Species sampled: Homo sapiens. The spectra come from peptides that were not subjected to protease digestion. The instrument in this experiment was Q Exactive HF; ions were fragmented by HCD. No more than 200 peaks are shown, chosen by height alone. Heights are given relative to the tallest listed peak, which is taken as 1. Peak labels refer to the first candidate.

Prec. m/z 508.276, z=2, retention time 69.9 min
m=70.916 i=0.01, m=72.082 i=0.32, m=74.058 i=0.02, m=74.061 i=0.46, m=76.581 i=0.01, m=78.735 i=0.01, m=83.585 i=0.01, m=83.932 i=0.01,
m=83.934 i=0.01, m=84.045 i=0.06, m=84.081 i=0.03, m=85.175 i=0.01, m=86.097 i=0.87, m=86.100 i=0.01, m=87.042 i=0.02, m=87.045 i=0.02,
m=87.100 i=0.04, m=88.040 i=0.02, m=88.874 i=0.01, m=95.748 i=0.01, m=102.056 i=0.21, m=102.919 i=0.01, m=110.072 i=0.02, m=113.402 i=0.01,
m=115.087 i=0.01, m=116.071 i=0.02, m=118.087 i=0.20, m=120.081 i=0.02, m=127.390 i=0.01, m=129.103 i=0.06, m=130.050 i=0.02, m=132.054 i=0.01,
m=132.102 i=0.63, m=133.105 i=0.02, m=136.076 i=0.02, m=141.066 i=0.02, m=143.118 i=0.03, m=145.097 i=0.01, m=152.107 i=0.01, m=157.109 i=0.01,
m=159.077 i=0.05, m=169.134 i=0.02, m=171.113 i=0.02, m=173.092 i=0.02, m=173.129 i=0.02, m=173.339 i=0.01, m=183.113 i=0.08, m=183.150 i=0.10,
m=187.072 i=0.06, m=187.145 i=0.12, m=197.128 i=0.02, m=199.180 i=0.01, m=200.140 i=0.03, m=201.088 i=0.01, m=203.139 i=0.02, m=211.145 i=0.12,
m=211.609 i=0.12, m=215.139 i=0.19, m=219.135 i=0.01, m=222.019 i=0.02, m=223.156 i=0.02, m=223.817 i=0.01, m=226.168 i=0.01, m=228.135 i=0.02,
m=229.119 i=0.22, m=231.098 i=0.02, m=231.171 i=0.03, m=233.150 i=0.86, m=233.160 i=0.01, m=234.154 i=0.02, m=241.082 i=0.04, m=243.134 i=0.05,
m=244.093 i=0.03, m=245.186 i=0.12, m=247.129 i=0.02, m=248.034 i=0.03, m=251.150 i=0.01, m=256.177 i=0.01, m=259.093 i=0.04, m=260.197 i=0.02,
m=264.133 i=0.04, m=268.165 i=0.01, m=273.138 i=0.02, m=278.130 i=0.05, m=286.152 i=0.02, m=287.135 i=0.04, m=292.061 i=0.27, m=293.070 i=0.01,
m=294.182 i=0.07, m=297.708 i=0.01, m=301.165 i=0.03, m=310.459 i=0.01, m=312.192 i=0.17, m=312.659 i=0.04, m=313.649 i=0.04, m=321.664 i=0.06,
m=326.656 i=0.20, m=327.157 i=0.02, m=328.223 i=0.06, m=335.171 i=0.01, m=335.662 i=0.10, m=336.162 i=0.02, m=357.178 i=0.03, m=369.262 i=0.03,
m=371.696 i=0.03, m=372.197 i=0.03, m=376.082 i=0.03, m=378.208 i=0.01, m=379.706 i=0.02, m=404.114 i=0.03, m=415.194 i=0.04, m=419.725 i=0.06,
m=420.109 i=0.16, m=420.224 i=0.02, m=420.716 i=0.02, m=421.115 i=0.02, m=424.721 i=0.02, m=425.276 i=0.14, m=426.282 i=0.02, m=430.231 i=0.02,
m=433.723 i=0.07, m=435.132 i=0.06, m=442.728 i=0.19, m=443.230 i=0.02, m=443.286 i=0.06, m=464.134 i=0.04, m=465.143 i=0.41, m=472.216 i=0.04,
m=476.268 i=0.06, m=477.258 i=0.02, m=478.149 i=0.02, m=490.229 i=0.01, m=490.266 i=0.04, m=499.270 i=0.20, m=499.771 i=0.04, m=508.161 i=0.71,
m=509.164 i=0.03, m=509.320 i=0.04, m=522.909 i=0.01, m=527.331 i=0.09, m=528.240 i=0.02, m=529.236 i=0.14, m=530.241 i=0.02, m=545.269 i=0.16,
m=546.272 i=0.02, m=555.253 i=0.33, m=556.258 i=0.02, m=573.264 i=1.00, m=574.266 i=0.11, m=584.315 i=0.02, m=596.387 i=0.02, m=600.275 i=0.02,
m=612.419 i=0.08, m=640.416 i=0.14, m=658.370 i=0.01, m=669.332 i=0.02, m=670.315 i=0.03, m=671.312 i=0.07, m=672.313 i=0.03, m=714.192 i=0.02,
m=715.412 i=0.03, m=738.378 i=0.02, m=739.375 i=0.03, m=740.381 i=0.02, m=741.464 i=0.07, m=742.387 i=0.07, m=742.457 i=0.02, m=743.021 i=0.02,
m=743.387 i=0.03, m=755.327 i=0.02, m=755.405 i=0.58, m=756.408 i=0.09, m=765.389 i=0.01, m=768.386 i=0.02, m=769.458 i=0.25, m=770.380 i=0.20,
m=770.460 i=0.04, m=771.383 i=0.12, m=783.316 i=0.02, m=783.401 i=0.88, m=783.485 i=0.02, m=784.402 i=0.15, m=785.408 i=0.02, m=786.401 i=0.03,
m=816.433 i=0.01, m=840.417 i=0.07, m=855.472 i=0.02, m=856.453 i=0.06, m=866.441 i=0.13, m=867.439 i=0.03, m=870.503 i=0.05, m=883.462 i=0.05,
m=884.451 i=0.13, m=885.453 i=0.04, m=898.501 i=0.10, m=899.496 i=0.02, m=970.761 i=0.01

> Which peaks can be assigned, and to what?
132.102 is y1+, 233.150 is y2+, 443.286 is y4+, 286.152 is b2+, 415.194 is b3+, 472.216 is b4+, 573.264 is b5+, 287.135 is b5++, 670.315 is b6+, 335.662 is b6++, 783.401 is b7+, 884.451 is b8+, 442.728 is b8++, 215.139 is y2-H2O+, 328.223 is y3-H2O+, 425.276 is y4-H2O+, 555.253 is b5-H2O+, 278.130 is b5-H2O++, 326.656 is b6-H2O++, 765.389 is b7-H2O+, 866.441 is b8-H2O+, 433.723 is b8-H2O++, 545.269 is a5+, 755.405 is a7+, 856.453 is a8+, 499.270 is parent-H2O++, 141.066 is internal GT-H2O, 159.077 is internal GT, 183.150 is internal PL-CO, 211.145 is internal PL, 231.098 is internal EE-CO, 241.082 is internal EE-H2O, 259.093 is internal EE, 294.182 is internal TPL-H2O, 312.192 is internal TPL, 74.061 is Imm-T, 84.045 is Imm-E-H2O, 86.097 is Imm-L/I, 102.056 is Imm-E, 133.105 is y1+ iso1, 234.154 is y2+ iso1, 327.157 is b6-H2O++ iso1, 336.162 is b6++ iso1, 426.282 is y4-H2O+ iso1, 443.230 is b8++ iso1, 499.771 is parent-H2O++ iso1, 546.272 is a5+ iso1, 556.258 is b5-H2O+ iso1, 574.266 is b5+ iso1, 756.408 is a7+ iso1, 784.402 is b7+ iso1, 785.408 is b7+ iso2, 867.439 is b8-H2O+ iso1, 885.453 is b8+ iso1

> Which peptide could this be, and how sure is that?
REEGTPLTL (0.99)
Probable co-eluting peptide: GELGNGNIKL/2 at m/z 507.78, with 187.072 is b2+, 260.197 is y2+, 357.178 is b4+, 528.240 is b6+, 715.412 is y7+, 883.462 is b9+